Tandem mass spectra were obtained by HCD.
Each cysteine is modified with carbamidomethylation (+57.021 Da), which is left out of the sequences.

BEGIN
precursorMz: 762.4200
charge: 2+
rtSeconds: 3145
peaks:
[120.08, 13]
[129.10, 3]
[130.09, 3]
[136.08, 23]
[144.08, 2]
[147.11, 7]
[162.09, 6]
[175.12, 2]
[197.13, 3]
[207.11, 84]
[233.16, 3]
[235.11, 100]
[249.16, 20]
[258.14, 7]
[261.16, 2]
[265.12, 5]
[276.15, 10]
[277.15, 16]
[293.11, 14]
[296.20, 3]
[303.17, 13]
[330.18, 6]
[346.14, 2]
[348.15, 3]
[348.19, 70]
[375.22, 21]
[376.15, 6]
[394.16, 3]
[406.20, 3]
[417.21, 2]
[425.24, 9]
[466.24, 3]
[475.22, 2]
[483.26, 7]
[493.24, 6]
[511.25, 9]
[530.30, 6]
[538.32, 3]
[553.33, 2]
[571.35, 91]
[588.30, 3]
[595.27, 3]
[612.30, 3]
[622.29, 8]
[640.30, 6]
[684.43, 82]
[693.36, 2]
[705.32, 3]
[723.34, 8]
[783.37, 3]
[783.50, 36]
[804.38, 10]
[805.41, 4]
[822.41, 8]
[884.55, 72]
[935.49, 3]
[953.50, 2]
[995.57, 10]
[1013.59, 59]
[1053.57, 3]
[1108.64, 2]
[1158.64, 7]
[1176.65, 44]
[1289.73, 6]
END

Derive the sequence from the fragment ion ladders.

The precursor has m/z 762.4200 and charge 2+, which gives a neutral mass of 1522.825 Da.

y fragments, read from the C-terminus, starting with one water and one proton (19.018):
y1 147.11: +128.09 = K
y2 276.15: +129.04 = E
y3 375.22: +99.07 = V
y5 571.35: +196.13 = perhaps P + V (order unknown)
y6 684.43: +113.08 = L/I
y7 783.50: +99.07 = V
y8 884.55: +101.05 = T
y9 1013.59: +129.04 = E
y10 1176.65: +163.06 = Y
y11 1289.73: +113.08 = L/I
The gap from the last y ion to the whole peptide (MH+) is 234.10, which corresponds to perhaps A + Y, or F + S, or H + P (order unknown)

b ladder as read from the N-terminus, with a proton (1.007) as the base:
b2 235.11: +234.10 = perhaps A + Y, or F + S, or H + P (order unknown)
b3 348.19: +113.08 = L/I
b4 511.25: +163.06 = Y
b5 640.30: +129.05 = E
b? 953.50: +313.20 = an unresolved gap

Putting the steps together: [234.10 Da]LYETVL[196.13 Da]VEK. This is not a full sequence. L is written for L/I.

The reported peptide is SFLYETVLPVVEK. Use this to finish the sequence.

SF accounts for the 234.10 gap (calc. 234.100).
PV accounts for the 196.13 gap (calc. 196.121).
Total: 1522.828 Da calculated, 1522.825 Da from the precursor.

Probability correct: 0.99
Marked peaks:
- 147.11: y1
- 276.15: y2
- 375.22: y3
- 571.35: y5
- 684.43: y6
- 783.50: y7
- 884.55: y8
- 1013.59: y9
- 1176.65: y10
- 1289.73: y11
- 235.11: b2
- 348.19: b3
- 511.25: b4
- 640.30: b5
- 953.50: b8
- 129.10: y1-H2O
- 130.09: y1-NH3
- 258.14: y2-H2O
- 553.33: y5-H2O
- 995.57: y9-H2O
- 1158.64: y10-H2O
- 330.18: b3-H2O
- 493.24: b4-H2O
- 622.29: b5-H2O
- 723.34: b6-H2O
- 822.41: b7-H2O
- 935.49: b8-H2O
- 207.11: a2
- 483.26: a4
- 612.30: a5
- 197.13: PV internal
- 233.16: FL-CO internal
- 249.16: LY-CO internal
- 261.16: FL internal
- 265.12: YE-CO internal
- 277.15: LY internal
- 293.11: YE internal
- 296.20: PVV internal
- 376.15: YET-H2O internal
- 394.16: YET internal
- 406.20: LYE internal
- 425.24: PVVE internal
- 120.08: Imm-F
- 136.08: Imm-Y